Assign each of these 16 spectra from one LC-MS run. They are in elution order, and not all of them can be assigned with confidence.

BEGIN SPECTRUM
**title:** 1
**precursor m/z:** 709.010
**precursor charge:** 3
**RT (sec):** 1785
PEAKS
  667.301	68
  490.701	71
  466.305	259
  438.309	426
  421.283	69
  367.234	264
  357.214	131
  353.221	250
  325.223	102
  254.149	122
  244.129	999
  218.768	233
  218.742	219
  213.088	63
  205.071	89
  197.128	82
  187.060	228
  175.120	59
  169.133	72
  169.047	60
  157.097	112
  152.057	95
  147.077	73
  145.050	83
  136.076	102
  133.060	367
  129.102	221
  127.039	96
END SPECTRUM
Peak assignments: none
Leading candidate: unidentified
Precursor neutral mass: 2124.008 Da

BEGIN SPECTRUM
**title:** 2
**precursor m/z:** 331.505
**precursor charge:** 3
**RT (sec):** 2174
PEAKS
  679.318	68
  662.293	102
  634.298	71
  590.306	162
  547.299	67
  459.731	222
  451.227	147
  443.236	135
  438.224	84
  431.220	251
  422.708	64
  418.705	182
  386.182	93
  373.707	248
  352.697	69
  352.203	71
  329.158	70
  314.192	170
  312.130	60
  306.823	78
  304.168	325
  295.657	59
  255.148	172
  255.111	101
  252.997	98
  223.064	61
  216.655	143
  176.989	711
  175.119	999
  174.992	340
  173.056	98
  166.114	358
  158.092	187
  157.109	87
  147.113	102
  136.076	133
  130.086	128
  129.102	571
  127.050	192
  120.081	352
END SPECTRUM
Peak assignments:
mz,ion
175.119,y1 +R
166.114,y2^2+ +R
304.168,y4^2+ +FE
255.148,y5^3+ +R
386.182,b4
662.293,b6 +FE
157.109,y1-H2O
158.092,y1-NH3
314.192,y2-NH3
443.236,y3-NH3
590.306,y4-NH3
295.657,y4-NH3^2+
373.707,y5-NH3^2+
431.220,y6-NH3^2+
459.731,y7-NH3^2+
634.298,a6
173.056,GD internal
329.158,GDR internal
120.081,imm. F
Leading candidate: GGDRFERR (45%)
Precursor neutral mass: 991.493 Da

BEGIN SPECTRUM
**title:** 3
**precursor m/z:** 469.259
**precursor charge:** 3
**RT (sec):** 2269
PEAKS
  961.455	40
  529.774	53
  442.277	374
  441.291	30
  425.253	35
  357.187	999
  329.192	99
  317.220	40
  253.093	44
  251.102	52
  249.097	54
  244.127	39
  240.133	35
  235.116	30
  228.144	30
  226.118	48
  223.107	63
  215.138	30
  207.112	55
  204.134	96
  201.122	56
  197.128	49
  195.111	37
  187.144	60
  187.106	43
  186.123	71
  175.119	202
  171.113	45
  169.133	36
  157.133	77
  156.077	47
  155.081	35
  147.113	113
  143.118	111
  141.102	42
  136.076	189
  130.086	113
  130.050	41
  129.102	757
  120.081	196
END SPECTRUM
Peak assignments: none
Leading candidate: no peptide assigned
Precursor neutral mass: 1404.755 Da

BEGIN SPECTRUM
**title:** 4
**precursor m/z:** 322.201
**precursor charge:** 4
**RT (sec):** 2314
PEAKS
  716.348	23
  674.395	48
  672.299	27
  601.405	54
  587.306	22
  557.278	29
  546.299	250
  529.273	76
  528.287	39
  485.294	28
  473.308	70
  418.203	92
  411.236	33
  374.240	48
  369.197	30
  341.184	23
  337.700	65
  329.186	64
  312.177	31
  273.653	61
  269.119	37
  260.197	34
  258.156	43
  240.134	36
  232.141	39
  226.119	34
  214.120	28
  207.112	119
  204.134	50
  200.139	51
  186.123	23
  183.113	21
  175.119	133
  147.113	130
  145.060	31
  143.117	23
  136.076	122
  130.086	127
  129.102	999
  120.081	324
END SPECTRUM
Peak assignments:
mz,ion
147.113,y1 +K
260.197,y2 +L
374.240,y3 +N
473.308,y4 +V
601.405,y5 +K
129.102,y1-H2O
130.086,y1-NH3
485.294,y9-H2O^2+
143.117,a2
Leading candidate: VAKETGVKVNLK (90%)
Formula: C57H104N16O17
Precursor neutral mass: 1284.775 Da

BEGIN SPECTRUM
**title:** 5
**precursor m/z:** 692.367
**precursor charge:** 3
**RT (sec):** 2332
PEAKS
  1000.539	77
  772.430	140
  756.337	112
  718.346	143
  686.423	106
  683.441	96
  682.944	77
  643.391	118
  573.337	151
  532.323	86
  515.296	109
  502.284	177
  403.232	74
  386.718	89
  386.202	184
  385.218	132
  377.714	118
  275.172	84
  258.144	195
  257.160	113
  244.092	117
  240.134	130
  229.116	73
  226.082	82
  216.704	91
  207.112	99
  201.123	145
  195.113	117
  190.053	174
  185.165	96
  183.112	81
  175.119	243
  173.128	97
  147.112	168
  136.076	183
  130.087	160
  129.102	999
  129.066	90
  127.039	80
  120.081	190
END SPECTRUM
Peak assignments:
mz,ion
147.112,y1 +K
275.172,y2 +Q
403.232,y3 +Q
573.337,y5 +AV
686.423,y6 +L
515.296,b5
643.391,b6 +K
772.430,b7 +E
386.718,b7^2+
1000.539,b9 +VE
129.102,y1-H2O
130.087,y1-NH3
257.160,y2-H2O
258.144,y2-NH3
385.218,y3-H2O
386.202,y3-NH3
377.714,b7-H2O^2+
Leading candidate: GRLSTKEVENQM[Oxidation]LAVQQK (99%)
Formula: C86H151N27O30S
Precursor neutral mass: 2074.079 Da

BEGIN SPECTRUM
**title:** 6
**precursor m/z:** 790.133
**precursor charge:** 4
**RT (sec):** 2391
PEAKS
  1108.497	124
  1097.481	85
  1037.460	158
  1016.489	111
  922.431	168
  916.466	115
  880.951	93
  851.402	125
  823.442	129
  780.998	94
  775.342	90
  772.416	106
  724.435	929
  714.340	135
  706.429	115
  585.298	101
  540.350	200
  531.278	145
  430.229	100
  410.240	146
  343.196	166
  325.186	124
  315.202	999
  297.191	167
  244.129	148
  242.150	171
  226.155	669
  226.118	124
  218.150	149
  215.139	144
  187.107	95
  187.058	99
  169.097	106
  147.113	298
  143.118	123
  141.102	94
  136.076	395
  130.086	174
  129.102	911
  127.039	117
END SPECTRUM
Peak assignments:
mz,ion
147.113,y1 +K
218.150,y2 +A
315.202,y3 +P
540.350,y5 +PK
724.435,y7 +PS
823.442,y15^2+
880.951,y16^2+ +D
916.466,y17^2+ +A
242.150,b3 +AGI
343.196,b4 +T
430.229,b5 +S
772.416,b8 +DKV
1016.489,b10 +ED
129.102,y1-H2O
130.086,y1-NH3
297.191,y3-H2O
706.429,y7-H2O
325.186,b4-H2O
141.102,PA-CO internal
169.097,PA internal
215.139,IT internal
226.155,PK internal
244.129,DK internal
410.240,PSPK internal
136.076,imm. Y
Leading candidate: AGITSDKVEDM[Oxidation]YADAHEAIREDPSPKPAK (90%)
Formula: C134H213N37O49S
Precursor neutral mass: 3156.503 Da

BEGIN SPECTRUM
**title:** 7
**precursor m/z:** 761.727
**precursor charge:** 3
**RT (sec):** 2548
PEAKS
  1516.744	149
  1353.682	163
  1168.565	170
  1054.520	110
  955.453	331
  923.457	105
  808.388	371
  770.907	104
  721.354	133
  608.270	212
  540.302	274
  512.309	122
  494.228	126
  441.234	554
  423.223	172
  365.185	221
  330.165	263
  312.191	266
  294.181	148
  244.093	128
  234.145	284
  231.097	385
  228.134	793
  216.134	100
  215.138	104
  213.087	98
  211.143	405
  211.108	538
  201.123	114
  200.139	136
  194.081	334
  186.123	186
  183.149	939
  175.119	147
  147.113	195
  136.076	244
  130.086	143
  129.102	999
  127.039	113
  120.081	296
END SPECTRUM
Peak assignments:
mz,ion
147.113,y1 +K
234.145,y2 +S
365.185,y3 +M
494.228,y4 +E
608.270,y5 +N
721.354,y6 +L
808.388,y7 +S
955.453,y8 +F
1054.520,y9 +V
1168.565,y10 +N
1353.682,y12 +GK
1516.744,y13 +Y
923.457,y16^2+ +TEV
228.134,b2 +VQ
129.102,y1-H2O
130.086,y1-NH3
216.134,y2-H2O
211.108,b2-NH3
200.139,a2
183.149,PI-CO internal
186.123,GK internal
201.123,SL internal
211.143,PI internal
213.087,TE-H2O internal
215.138,IT internal
231.097,TE internal
244.093,NE internal
294.181,PIT-H2O internal
312.191,PIT internal
330.165,TEV internal
441.234,PITE internal
540.302,PITEV internal
120.081,imm. F
136.076,imm. Y
Leading candidate: VQPITEVYGKNVFSLNEMSK (99%)
Formula: C102H163N25O32S
Precursor neutral mass: 2282.159 Da

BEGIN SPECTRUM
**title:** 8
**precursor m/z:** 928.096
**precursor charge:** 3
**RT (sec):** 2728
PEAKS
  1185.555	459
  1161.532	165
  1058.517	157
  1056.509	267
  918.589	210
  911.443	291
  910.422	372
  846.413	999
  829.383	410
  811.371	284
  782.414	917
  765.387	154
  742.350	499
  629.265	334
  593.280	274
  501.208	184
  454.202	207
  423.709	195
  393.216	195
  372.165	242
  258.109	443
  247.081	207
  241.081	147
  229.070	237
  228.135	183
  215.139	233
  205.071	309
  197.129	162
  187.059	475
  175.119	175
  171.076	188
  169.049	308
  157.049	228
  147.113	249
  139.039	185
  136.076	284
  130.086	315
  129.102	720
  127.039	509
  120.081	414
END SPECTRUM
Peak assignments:
mz,ion
147.113,y1 +K
393.216,y3 +M[+15.9949]V
846.413,y7
423.709,y7^2+
372.165,b3 +AYH
501.208,b4 +E
629.265,b5 +Q
742.350,b6 +L
829.383,b7 +S
1056.509,b9 +VQ
1185.555,b10 +E
593.280,b10^2+
129.102,y1-H2O
130.086,y1-NH3
782.414,y7-CH4SO
1161.532,y10-CH4SO
811.371,b7-H2O
197.129,IT-H2O internal
215.139,IT internal
228.135,VQ internal
258.109,EQ internal
454.202,PNNQ internal
120.081,imm. F
136.076,imm. Y
Leading candidate: AYHEQLSVQEITSACFEPNNQM[+15.9949]VK (90%)
Precursor neutral mass: 2781.266 Da

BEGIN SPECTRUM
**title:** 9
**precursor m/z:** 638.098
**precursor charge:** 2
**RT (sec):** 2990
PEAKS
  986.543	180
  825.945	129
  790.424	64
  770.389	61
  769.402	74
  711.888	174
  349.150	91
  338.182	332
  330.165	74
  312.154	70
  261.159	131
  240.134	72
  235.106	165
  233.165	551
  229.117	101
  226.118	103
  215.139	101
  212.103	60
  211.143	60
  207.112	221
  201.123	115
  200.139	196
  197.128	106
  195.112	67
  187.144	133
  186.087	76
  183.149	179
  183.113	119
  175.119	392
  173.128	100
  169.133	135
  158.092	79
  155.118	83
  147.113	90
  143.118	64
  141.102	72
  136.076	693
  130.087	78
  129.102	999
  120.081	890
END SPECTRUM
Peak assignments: none
Leading candidate: no reliable match
Precursor neutral mass: 1274.181 Da

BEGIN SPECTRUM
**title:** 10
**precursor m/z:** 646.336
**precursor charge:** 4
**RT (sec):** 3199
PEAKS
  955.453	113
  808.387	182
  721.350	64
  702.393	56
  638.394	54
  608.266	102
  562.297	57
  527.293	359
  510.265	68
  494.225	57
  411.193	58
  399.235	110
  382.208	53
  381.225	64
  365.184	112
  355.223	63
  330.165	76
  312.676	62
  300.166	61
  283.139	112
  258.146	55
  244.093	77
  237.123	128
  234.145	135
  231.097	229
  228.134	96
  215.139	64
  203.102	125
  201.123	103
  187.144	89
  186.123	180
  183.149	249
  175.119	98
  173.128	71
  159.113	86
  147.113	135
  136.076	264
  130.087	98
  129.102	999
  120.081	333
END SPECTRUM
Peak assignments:
mz,ion
147.113,y1 +K
234.145,y2 +S
365.184,y3 +M
494.225,y4 +E
608.266,y5 +N
721.350,y6 +L
808.387,y7 +S
955.453,y8 +F
300.166,b3 +NGK
399.235,b4 +V
527.293,b5 +Q
312.676,b6^2+ +P
129.102,y1-H2O
130.087,y1-NH3
283.139,b3-NH3
381.225,b4-H2O
382.208,b4-NH3
510.265,b5-NH3
173.128,SL-CO internal
186.123,GK internal
187.144,IT-CO internal
201.123,SL internal
203.102,TE-CO internal
215.139,IT internal
228.134,VQ internal
231.097,TE internal
244.093,NE internal
330.165,TEV internal
120.081,imm. F
136.076,imm. Y
Leading candidate: NGKVQPITEVYGKNVFSLNEMSK (99%)
Formula: C114H184N30O36S
Precursor neutral mass: 2581.315 Da

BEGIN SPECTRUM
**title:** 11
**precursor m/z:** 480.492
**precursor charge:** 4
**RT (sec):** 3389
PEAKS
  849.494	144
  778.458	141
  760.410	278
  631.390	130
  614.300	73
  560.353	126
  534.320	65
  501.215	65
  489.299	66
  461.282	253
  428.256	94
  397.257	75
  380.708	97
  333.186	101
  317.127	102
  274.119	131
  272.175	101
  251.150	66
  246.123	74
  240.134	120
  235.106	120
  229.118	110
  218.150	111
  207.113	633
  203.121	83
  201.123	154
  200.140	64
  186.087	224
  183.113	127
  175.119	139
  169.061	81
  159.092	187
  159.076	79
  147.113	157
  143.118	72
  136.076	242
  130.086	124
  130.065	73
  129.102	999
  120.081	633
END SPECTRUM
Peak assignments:
mz,ion
147.113,y1 +K
397.257,y3 +HL
534.320,y4 +H
760.410,y6 +PE
380.708,y6^2+
186.087,b2 +GQ
317.127,b3 +M
129.102,y1-H2O
130.086,y1-NH3
169.061,b2-NH3
614.300,PEHHL internal
159.092,imm. W
Leading candidate: GQMVLDESWIPEHHLK (90%)
Formula: C86H131N23O25S
Precursor neutral mass: 1917.939 Da

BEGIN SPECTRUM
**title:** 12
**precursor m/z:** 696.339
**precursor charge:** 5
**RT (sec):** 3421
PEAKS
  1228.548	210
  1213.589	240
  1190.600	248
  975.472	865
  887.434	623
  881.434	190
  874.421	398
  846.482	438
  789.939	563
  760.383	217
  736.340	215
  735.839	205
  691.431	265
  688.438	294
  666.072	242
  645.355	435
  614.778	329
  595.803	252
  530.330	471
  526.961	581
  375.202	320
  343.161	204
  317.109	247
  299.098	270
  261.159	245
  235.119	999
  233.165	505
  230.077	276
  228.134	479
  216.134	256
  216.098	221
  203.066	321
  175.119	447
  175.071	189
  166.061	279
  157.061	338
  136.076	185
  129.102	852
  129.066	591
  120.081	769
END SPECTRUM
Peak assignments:
mz,ion
175.119,y1 +R
530.330,y4 +ELL
645.355,y5 +D
760.383,y6 +D
874.421,y7 +N
975.472,y8 +T
1190.600,y10 +SK
595.803,y10^2+
1213.589,y21^2+
887.434,y23^3+ +PH
129.066,b2 +GA
216.098,b3 +S
228.134,GGI internal
230.077,DGG internal
317.109,SDGG internal
343.161,DGGI internal
375.202,GGIF internal
120.081,imm. F
136.076,imm. Y
Leading candidate: GASDGGIFIPHSGNRFPGYDIESKTNDDELLR (90%)
Formula: C151H229N43O52
Precursor neutral mass: 3476.659 Da

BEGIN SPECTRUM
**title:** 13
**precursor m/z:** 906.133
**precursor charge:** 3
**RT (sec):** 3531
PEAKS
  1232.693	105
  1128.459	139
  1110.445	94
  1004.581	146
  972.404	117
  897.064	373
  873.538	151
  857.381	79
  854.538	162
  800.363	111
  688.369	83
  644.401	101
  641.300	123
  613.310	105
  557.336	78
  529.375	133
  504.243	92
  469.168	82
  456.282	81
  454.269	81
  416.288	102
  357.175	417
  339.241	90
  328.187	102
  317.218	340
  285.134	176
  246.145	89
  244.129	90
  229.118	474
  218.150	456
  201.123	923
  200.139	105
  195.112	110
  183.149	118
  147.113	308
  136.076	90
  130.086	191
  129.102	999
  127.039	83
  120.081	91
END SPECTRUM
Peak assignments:
mz,ion
147.113,y1 +K
218.150,y2 +A
317.218,y3 +V
416.288,y4 +V
529.375,y5 +L
644.401,y6 +D
873.538,y8 +TK
1004.581,y9 +M
1232.693,y11 +DI
229.118,b2 +DI
357.175,b3 +Q
504.243,b4 +F
641.300,b5 +H
857.381,b7 +TD
972.404,b8 +D
800.363,b14^2+
129.102,y1-H2O
130.086,y1-NH3
200.139,y2-H2O
1128.459,b10-H2O
201.123,a2
613.310,a5
244.129,KD internal
285.134,FH internal
328.187,DLV internal
339.241,PLK internal
454.269,PLKD internal
456.282,KDLV internal
469.168,HTDD internal
120.081,imm. F
Leading candidate: DIQFHTDDSSPLKDIMTKDLVVAK (99%)
Formula: C119H194N30O40S
Precursor neutral mass: 2715.377 Da

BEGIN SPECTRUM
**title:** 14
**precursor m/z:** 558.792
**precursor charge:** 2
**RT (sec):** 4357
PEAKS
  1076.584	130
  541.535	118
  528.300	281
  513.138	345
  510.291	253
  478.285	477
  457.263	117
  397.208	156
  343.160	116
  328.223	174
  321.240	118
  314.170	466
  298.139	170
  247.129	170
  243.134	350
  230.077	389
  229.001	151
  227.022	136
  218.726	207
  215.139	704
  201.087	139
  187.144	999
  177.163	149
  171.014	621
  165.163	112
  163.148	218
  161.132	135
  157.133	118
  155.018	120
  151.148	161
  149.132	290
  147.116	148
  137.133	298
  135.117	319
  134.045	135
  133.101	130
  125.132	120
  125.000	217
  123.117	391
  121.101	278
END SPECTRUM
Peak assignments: none
Leading candidate: unknown
Precursor neutral mass: 1115.569 Da

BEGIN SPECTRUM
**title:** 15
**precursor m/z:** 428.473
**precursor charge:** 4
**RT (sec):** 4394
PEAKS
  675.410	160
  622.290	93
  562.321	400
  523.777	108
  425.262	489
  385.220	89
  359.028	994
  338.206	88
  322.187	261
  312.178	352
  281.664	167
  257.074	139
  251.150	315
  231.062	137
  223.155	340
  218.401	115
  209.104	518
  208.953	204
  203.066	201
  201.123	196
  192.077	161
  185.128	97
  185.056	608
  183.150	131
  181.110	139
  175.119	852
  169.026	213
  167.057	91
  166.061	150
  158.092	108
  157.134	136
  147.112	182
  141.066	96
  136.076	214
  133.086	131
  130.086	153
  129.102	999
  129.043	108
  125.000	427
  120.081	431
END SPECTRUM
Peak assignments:
mz,ion
175.119,y1 +R
425.262,y3 +HI
562.321,y4 +H
281.664,y4^2+
622.290,b6
523.777,b10^2+
158.092,y1-NH3
Leading candidate: M[+15.9949]ASSKTITIPCHHIR (90%)
Precursor neutral mass: 1709.863 Da

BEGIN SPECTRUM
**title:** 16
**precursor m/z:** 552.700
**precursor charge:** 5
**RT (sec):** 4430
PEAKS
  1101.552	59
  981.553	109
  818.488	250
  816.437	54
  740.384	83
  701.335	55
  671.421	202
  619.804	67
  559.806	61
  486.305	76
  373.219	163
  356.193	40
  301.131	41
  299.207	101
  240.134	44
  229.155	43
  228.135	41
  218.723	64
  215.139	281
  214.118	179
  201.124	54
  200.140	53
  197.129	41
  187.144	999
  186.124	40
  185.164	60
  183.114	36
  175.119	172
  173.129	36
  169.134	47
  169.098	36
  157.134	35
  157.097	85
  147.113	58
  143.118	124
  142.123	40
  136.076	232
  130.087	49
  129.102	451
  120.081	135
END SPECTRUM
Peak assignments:
mz,ion
175.119,y1 +R
373.219,y3 +PT
486.305,y4 +I
671.421,y6 +GK
818.488,y7 +F
981.553,y8 +Y
559.806,y9^2+ +H
740.384,y18^3+
215.139,b2 +TL
356.193,y3-NH3
1101.552,y18-NH3^2+
197.129,b2-H2O
187.144,a2
129.102,VG-CO internal
157.097,VG internal
186.124,GK internal
214.118,VGG internal
228.135,GGL internal
299.207,GKI internal
301.131,HY internal
120.081,imm. F
136.076,imm. Y
Leading candidate: TLVGGLPPRHQQLEDHYFGKIPTR (90%)
Formula: C125H195N37O34
Precursor neutral mass: 2758.464 Da

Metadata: Digest: trypsin. Recorded with HCD fragmentation (instrument: Q Exactive).